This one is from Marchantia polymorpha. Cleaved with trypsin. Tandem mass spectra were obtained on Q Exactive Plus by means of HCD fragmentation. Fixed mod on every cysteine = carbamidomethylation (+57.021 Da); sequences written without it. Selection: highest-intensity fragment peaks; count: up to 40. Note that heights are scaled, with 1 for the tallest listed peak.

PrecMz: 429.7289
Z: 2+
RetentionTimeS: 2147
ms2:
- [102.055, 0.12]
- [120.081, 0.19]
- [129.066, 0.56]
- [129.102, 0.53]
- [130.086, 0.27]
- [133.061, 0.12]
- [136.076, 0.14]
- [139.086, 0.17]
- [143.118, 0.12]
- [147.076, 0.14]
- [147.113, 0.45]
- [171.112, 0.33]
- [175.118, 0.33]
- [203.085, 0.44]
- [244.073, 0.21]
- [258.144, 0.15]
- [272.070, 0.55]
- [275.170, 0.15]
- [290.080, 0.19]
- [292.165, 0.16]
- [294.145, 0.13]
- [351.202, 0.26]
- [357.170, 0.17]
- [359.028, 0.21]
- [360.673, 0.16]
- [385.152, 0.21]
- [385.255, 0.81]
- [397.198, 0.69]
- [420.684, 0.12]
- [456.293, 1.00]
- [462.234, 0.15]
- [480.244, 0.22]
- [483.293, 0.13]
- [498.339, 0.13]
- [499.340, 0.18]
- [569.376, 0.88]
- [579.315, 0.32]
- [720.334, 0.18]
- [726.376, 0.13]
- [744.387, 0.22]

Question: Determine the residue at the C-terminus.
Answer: That is arginine (R).

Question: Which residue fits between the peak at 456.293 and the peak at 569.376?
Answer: That is a gap of 113.083, so it matches leucine or isoleucine (L/I) (residue mass 113.084).

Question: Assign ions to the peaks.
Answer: a1 102.055, y1 175.118, b2-18 272.070, b2 290.080, b3-18 385.152, y3 385.255, y4 456.293, y5 569.376

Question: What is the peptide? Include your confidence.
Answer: ECIAPIR (confidence 95%)